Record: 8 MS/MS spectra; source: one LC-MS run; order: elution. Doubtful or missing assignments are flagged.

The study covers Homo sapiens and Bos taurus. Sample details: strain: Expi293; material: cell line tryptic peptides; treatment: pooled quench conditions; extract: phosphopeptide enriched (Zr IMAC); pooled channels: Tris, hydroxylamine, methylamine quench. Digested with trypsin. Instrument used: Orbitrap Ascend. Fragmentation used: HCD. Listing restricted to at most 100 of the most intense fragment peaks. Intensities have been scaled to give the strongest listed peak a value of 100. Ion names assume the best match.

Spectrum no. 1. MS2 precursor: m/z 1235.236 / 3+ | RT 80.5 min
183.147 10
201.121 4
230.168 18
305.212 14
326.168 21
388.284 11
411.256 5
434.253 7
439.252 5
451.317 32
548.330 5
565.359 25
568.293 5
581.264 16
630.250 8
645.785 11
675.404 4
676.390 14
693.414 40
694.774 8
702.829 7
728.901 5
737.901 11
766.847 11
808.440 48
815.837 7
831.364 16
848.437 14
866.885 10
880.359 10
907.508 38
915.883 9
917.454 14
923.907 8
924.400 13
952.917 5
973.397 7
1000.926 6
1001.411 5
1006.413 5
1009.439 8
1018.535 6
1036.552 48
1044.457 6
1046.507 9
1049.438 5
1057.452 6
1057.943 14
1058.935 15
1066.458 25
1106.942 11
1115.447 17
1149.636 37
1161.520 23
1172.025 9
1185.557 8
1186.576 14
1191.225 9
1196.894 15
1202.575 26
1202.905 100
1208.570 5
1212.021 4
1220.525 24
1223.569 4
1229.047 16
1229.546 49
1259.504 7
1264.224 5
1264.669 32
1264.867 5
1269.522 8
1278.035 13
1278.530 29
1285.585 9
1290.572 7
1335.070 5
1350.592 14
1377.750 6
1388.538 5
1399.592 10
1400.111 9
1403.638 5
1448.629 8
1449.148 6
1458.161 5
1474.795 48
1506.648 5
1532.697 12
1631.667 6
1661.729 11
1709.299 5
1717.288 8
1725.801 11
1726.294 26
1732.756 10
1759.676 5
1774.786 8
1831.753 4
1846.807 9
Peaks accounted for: 451.317 [y1+ +K(+304.21)]; 565.359 [y2+ +N]; 693.414 [y3+ +Q]; 808.440 [y4+ +D]; 907.508 [y5+ +V]; 1036.552 [y6+ +E]; 1149.636 [y7+ +I]; 1264.669 [y8+ +D]; 1377.750 [y9+ +I]; 1474.795 [y10+ +P]; 737.901 [y10++]; 434.253 [b1+ +(+304.21)-E]; 848.437 [b4+ +REE]; 1259.504 [b7+ +S(+79.97)ED]; 630.250 [b7++]; 1388.538 [b8+ +E]; 694.774 [b8++]; 815.837 [b10++ +LE]; 880.359 [b11++ +E]; 915.883 [b12++ +A]; 1001.411 [b14++ +NG]; 1115.447 [b16++ +NN]; 1220.525 [b18++ +PI]; 1278.035 [b19++ +D]; 1448.629 [b22++ +IEV]; 548.330 [y2-NH3+]; 675.404 [y3-H2O+]; 676.390 [y3-NH3+]; 1018.535 [y6-H2O+]; 728.901 [y10-H2O++]; 917.454 [b5-H3PO4+]; 1046.507 [b6-H3PO4+]; 1161.520 [b7-H3PO4+]; 581.264 [b7-H3PO4++]; 1290.572 [b8-H3PO4+]; 645.785 [b8-H3PO4++]; 1403.638 [b9-H3PO4+]; 1532.697 [b10-H3PO4+]; 766.847 [b10-H3PO4++]; 1661.729 [b11-H3PO4+]; 831.364 [b11-H3PO4++]; 1732.756 [b12-H3PO4+]; 866.885 [b12-H3PO4++]; 1846.807 [b13-H3PO4+]; 923.907 [b13-H3PO4++]; 1009.439 [b15-H3PO4++]; 1049.438 [b15-H2O++]; 1066.458 [b16-H3PO4++]; 1106.942 [b16-NH3++]; 1212.021 [b18-NH3++]; 1229.047 [b19-H3PO4++]; 1269.522 [b19-NH3++]; 1285.585 [b20-H3PO4++]; 1202.575 [prec-H3PO4+++]; 1229.546 [prec-NH3+++]; 326.168 [int. PID]; 439.252 [int. PIDI]; 568.293 [int. PIDIE]; 305.212 [whole tag]; 1202.905 [prec-H3PO4+++ M+1]; 1278.530 [b19++ M+1]
Candidates:
1. (+304.21)-EREES(+79.97)EDELEEANGNNPIDIEVDQNK(+304.21) (99%)
Bonds covered: 18 of 25

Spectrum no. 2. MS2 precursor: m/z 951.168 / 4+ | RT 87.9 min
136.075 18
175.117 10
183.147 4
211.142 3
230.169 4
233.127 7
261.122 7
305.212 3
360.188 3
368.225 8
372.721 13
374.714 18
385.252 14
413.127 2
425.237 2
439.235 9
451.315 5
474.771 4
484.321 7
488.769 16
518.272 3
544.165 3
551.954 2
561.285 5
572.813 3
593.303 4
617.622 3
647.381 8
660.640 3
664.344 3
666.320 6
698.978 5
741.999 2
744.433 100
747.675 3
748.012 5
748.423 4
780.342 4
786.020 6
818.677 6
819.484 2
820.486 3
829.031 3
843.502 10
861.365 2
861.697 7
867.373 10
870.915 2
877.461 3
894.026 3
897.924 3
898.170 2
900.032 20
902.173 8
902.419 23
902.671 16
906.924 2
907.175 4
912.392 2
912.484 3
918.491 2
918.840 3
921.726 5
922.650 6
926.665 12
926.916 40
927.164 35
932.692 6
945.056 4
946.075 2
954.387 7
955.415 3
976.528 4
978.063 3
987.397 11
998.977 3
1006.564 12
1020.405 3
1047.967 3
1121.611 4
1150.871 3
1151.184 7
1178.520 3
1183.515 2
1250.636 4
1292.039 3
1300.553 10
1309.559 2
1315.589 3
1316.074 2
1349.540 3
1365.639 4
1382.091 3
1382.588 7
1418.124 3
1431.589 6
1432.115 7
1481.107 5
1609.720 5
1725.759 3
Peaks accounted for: 175.117 [y1+ +R]; 385.252 [y3+ +PL]; 484.321 [y4+ +V]; 647.381 [y5+ +Y]; 744.433 [y6+ +P]; 372.721 [y6++]; 843.502 [y7+ +V]; 1006.564 [y8+ +Y]; 1250.636 [y10+ +ED]; 1609.720 [y13+ +EDD]; 748.423 [b4+]; 374.714 [b4++]; 877.461 [b5+ +E]; 439.235 [b5++]; 976.528 [b6+ +V]; 488.769 [b6++]; 572.813 [b8++ +PA]; 932.692 [b22+++]; 368.225 [y3-NH3+]; 664.344 [b11-H3PO4++]; 1047.967 [b17-H3PO4++]; 1292.039 [b21-H3PO4++]; 1349.540 [b22-H3PO4++]; 926.665 [prec-H3PO4++++]; 183.147 [int. PL-CO]; 211.142 [int. PL]; 233.127 [int. PY-CO]; 261.122 [int. PY]; 360.188 [int. YVP]; 136.075 [Y immonium]; 305.212 [whole tag]; 926.916 [prec-H3PO4++++ M+1]; 927.164 [prec-H3PO4++++ M+2]
Candidates:
1. (+304.21)-ARTDEVPAGGS(+79.97)RS(+79.97)EAEDEDDEDYVPYVPLR (99%)
Bonds covered: 13 of 29

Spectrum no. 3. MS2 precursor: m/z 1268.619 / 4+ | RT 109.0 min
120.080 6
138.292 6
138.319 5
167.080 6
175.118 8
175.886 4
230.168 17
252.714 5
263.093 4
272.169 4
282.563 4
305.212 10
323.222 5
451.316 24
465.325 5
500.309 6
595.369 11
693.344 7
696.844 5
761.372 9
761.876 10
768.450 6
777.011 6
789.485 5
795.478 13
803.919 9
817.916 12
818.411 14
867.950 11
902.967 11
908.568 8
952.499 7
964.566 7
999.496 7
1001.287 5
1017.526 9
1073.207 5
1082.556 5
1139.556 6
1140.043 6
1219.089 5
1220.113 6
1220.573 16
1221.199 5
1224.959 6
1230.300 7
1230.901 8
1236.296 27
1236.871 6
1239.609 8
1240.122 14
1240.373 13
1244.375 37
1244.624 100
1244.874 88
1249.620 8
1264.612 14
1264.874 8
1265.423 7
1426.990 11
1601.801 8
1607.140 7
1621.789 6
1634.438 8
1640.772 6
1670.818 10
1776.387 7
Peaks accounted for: 451.316 [y1+ +K(+304.21)]; 595.369 [y3+ +SG]; 795.478 [y5+ +SI]; 908.568 [y6+ +L]; 777.011 [y9++ +VK(+304.21)L]; 999.496 [b7+]; 761.372 [b12++]; 817.916 [b13++ +L]; 902.967 [b15++ +VA]; 952.499 [b16++ +V]; 305.212 [whole tag]; 761.876 [b12++ M+1]; 818.411 [b13++ M+1]
Candidates:
1. (+304.21)-C(+57.02)GSGPVHISGQHLVAVEEDAES(+79.97)EDEEEEDVK(+304.21)LLSISGK(+304.21) (90%)
Bonds covered: 10 of 37

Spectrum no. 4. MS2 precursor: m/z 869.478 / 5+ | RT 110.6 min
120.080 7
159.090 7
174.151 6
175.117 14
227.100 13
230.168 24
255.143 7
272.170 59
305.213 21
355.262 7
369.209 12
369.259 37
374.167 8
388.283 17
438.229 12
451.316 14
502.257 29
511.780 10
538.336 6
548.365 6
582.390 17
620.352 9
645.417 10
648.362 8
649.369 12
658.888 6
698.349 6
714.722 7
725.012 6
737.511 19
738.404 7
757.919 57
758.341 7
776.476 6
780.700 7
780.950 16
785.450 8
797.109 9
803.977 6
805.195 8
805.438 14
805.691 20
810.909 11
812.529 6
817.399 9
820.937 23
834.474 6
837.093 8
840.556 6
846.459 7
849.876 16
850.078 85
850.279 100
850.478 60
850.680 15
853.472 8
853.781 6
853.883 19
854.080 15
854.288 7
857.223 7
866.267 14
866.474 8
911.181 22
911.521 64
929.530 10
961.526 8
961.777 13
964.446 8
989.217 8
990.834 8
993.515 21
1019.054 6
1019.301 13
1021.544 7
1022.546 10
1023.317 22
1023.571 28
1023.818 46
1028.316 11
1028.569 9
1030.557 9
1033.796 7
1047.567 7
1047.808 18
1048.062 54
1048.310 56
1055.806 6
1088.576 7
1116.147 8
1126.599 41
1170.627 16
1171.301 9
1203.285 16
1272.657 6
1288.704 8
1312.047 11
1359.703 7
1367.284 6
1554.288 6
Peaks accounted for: 175.117 [y1+ +R]; 272.170 [y2+ +P]; 502.257 [y4+ +TE]; 817.399 [y7+ +SID]; 1126.599 [y10+ +PVL]; 929.530 [y13++ +IWK(+304.21)]; 1030.557 [y15++ +SD]; 911.181 [y19+++]; 737.511 [b1+ +(+304.21)-K(+304.21)]; 369.259 [b1++]; 538.336 [b5++]; 658.888 [b8++ +GPS]; 714.722 [b12+++]; 738.404 [b13+++ +A]; 255.143 [y2-NH3+]; 1021.544 [y15-H2O++]; 757.919 [b10-H3PO4++]; 849.876 [prec-H3PO4^5]; 159.090 [W immonium]; 305.213 [whole tag]; 911.521 [y19+++ M+1]
Candidates:
1. (+304.21)-K(+304.21)PGPSGPSES(+79.97)PK(+304.21)AASDIWK(+304.21)PVLSIDTEPR (90%)
Bonds covered: 13 of 28

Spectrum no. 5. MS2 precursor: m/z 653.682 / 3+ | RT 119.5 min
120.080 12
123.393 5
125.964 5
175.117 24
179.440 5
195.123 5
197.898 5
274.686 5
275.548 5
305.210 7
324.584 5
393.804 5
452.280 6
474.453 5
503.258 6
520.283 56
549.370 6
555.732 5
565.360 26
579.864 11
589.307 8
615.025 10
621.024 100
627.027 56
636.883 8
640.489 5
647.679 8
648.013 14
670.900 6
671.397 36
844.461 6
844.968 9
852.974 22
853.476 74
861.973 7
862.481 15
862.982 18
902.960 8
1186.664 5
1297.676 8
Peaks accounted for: 175.117 [y1+ +R]; 520.283 [y4+ +PFT]; 452.280 [b1+ +(+304.21)-F]; 565.360 [b2+ +L]; 579.864 [b7++]; 636.883 [b8++ +N]; 503.258 [y4-NH3+]; 589.307 [y5-H3PO4+]; 671.397 [b9-H3PO4++]; 621.024 [prec-H3PO4+++]; 647.679 [prec-H2O+++]; 648.013 [prec-NH3+++]; 120.080 [F immonium]; 305.210 [whole tag]
Candidates:
1. (+304.21)-FLPLNIRNS(+79.97)PFTR (50%)
2. (+304.21)-FLPLNLRNS(+79.97)PFTR (50%)
These differ only by I and L, which have the same mass.

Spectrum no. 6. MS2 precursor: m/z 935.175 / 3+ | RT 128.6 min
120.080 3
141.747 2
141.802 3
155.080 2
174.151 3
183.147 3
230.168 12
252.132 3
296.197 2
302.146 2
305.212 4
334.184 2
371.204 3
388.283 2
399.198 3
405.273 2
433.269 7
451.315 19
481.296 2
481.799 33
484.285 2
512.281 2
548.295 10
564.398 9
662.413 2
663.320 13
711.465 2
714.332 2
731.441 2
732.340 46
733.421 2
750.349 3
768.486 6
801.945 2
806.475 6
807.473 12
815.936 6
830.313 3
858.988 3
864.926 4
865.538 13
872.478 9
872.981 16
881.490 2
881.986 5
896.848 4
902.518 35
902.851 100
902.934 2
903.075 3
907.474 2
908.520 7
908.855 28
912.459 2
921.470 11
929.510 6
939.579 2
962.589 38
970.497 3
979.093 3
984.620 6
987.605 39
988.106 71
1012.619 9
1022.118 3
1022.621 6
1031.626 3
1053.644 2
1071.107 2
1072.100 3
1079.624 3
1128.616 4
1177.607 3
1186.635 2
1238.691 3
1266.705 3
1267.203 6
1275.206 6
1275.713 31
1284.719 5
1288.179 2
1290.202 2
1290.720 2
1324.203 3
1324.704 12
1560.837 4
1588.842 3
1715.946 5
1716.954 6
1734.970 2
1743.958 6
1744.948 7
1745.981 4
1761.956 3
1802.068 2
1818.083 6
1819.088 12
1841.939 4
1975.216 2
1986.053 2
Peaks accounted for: 451.315 [y1+ +K(+304.21)]; 564.398 [y2+ +I]; 711.465 [y3+ +F]; 768.486 [y4+ +G]; 865.538 [y5+ +P]; 962.589 [y6+ +P]; 481.799 [y6++]; 987.605 [y16++]; 1071.107 [y17++ +S(+79.97)]; 1128.616 [y18++ +D]; 433.269 [b1+ +(+304.21)-Q]; 548.295 [b2+ +D]; 663.320 [b3+ +D]; 830.313 [b4+ +S(+79.97)]; 864.926 [b13++]; 1841.939 [b14+ +L]; 921.470 [b14++]; 979.093 [y16-NH3++]; 1022.118 [y17-H3PO4++]; 1079.624 [y18-H3PO4++]; 1177.607 [y19-NH3++]; 732.340 [b4-H3PO4+]; 815.936 [b13-H3PO4++]; 1743.958 [b14-H3PO4+]; 872.478 [b14-H3PO4++]; 912.459 [b14-H2O++]; 405.273 [a1+]; 902.518 [prec-H3PO4+++]; 155.080 [int. GP]; 252.132 [int. PPG]; 302.146 [int. PGF]; 399.198 [int. PPGF]; 512.281 [int. PPGFI]; 120.080 [F immonium]; 305.212 [whole tag]; 872.981 [b14-H3PO4++ M+1]; 902.851 [prec-H3PO4+++ M+1]; 988.106 [y16++ M+1]; 1022.621 [y17-H3PO4++ M+1]; 1744.948 [b14-H3PO4+ M+1]
Candidates:
1. (+304.21)-QDDS(+79.97)PPRPIIGPALPPGFIK(+304.21) (99%)
Bonds covered: 11 of 19

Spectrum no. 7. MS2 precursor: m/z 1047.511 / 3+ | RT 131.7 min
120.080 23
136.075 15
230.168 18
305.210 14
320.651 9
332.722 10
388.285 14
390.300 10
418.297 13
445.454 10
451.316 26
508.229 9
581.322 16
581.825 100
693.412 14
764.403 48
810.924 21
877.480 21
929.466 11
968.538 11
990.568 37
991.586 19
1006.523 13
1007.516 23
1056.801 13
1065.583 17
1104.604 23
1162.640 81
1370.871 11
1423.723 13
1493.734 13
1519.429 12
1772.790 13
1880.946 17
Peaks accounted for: 451.316 [y1+ +K(+304.21)]; 693.412 [y3+ +NQ]; 968.538 [y5+ +FQ]; 1065.583 [y6+ +P]; 1162.640 [y7+ +P]; 581.825 [y7++]; 418.297 [b1+ +(+304.21)-L]; 764.403 [b5+]; 877.480 [b6+ +I]; 990.568 [b7+ +L]; 1104.604 [b8+ +N]; 390.300 [a1+]; 120.080 [F immonium]; 136.075 [Y immonium]; 305.210 [whole tag]
Candidates:
1. (+304.21)-LGSSDILNYS(+79.97)GNLMEPPFQNQK(+304.21) (85%)
Bonds covered: 10 of 21

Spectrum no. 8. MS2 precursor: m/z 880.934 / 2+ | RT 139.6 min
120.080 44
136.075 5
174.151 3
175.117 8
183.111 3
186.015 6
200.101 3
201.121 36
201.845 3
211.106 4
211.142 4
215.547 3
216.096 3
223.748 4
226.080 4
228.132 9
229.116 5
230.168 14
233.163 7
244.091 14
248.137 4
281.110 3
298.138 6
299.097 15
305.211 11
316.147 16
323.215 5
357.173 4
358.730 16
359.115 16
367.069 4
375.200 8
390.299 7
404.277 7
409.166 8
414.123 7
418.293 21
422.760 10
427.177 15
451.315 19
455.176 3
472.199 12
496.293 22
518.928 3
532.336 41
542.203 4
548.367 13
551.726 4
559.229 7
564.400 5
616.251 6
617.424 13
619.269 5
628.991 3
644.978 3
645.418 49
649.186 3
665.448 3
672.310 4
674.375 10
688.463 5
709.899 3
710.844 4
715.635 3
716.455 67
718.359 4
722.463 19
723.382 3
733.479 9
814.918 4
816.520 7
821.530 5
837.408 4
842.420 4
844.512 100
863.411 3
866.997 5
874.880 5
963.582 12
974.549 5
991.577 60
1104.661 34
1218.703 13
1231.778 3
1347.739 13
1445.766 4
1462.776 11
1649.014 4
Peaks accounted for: 186.015 [y1+ +S(+79.97)]; 299.097 [y2+ +L]; 414.123 [y3+ +D]; 418.293 [b1+ +(+304.21)-L]; 532.336 [b2+ +N]; 645.418 [b3+ +L]; 716.455 [b4+ +A]; 844.512 [b5+ +Q]; 991.577 [b6+ +F]; 1104.661 [b7+ +L]; 1218.703 [b8+ +N]; 1347.739 [b9+ +E]; 1462.776 [b10+ +D]; 201.121 [y2-H3PO4+]; 316.147 [y3-H3PO4+]; 559.229 [y5-H3PO4+]; 672.310 [y6-H3PO4+]; 974.549 [b6-NH3+]; 390.299 [a1+]; 617.424 [a3+]; 688.463 [a4+]; 816.520 [a5+]; 963.582 [a6+]; 200.101 [int. AQ]; 216.096 [int. NE-CO]; 226.080 [int. NE-H2O]; 228.132 [int. NL]; 229.116 [int. DL]; 244.091 [int. NE]; 357.173 [int. LNE]; 359.115 [int. NED]; 375.200 [int. FLN]; 472.199 [int. LNED]; 120.080 [F immonium]; 305.211 [whole tag]
Candidates:
1. (+304.21)-LNLAQFLNEDLS(+79.97) (99%)
Bonds covered: 11 of 11